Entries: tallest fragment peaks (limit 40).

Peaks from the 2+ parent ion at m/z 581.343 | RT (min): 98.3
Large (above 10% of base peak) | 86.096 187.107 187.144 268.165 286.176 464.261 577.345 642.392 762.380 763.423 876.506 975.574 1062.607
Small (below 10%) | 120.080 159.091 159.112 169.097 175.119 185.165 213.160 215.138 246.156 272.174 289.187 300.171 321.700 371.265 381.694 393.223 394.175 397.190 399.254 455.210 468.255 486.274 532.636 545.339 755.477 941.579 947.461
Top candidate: VSVLWIAFAR
P(correct): 0.99
Mods: none | Formula: C57H88N14O12 | Calculated monoisotopic mass: 1160.6706 Da | Explained intensity: 78% | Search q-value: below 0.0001 | From protein: XPA binding protein 2 family protein (TGME49_305240, A0A125YX83) | Species: Toxoplasma gondii | Precursor neutral mass: 1160.671 Da | Stretches of unproven order: none
Interpreted peaks:
* 175.119 = y_1
* 246.156 = y_2
* 393.223 = y_3
* 464.261 = y_4
* 577.345 = y_5
* 763.423 = y_6
* 876.506 = y_7
* 975.574 = y_8
* 1062.607 = y_9
* 187.107 = b_2
* 286.176 = b_3
* 169.097 = b_2-H2O
* 268.165 = b_3-H2O
* 159.112 = a_2
* 185.165 = internal VL-CO
* 213.160 = internal VL
* 272.174 = internal LW-CO
* 300.171 = internal LW
* 486.274 = internal SVLW
* 86.096 = immonium L/I
* 120.080 = immonium F
* 159.091 = immonium W
Probable co-eluting peptide: FPELDLSSVLPIKER [z=3] - y_4 545.339, y_5 642.392, y_6 755.477, y_8 941.579

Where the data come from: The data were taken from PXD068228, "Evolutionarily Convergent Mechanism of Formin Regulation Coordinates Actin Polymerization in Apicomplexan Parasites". Species sampled: Toxoplasma gondii ME49. Recorded for this sample: strain: ME49; extract: in-gel tryptic digest. Peptides were generated by digestion with trypsin. Instrument | Orbitrap Eclipse.